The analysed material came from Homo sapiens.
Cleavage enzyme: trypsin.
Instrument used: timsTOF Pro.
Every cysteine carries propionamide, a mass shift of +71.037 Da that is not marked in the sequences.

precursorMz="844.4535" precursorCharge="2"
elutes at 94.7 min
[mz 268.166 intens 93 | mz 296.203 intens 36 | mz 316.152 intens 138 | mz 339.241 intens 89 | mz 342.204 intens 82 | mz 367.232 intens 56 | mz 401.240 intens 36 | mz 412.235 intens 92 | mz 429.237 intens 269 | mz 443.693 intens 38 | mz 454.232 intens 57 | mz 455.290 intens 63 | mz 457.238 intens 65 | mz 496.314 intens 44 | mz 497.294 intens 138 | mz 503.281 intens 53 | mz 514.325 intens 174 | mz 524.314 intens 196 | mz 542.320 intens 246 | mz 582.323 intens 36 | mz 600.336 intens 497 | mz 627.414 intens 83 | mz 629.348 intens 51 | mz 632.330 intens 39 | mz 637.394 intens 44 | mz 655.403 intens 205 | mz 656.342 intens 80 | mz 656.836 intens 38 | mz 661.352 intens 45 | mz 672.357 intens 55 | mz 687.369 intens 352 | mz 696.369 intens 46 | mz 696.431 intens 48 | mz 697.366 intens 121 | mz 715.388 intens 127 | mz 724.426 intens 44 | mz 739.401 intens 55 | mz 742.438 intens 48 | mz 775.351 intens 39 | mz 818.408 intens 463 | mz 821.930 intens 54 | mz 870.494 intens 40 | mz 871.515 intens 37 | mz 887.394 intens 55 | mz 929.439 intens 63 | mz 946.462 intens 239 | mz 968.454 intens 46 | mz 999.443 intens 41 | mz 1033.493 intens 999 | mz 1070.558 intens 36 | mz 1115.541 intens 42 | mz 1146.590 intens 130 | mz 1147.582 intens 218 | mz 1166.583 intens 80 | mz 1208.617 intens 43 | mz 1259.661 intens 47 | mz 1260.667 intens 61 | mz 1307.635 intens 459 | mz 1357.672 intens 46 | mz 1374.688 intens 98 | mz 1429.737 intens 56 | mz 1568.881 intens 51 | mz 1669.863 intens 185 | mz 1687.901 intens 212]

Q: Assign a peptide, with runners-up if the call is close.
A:
1) LSLDLLSQMSPGDLAK [99%]

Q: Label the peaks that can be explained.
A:
y10	1033.49
y6	600.34
y8	818.41
y7	687.37
b4	429.24
b5	542.32
y9	946.46
precursor	1687.90
b6	655.40
b5-H2O	524.31
a5	514.33
SLD internal	316.15
y11	1146.59
y13	1374.69
LDL internal	342.20
y9-NH3	929.44
LDLL internal	455.29
y12 M+1	1260.67
PGDLA internal	454.23
y5	503.28
b7	742.44
y12	1259.66
b13	1357.67
b6-H2O	637.39
b7-H2O	724.43
b8	870.49
a4	401.24
b3-H2O	296.20
y6-H2O	582.32
b10-H2O	1070.56

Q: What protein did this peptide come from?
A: E3 ubiquitin-protein ligase LRSAM1 (LRSAM1, Q6UWE0), residues 595 to 610.

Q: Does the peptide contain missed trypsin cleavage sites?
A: No.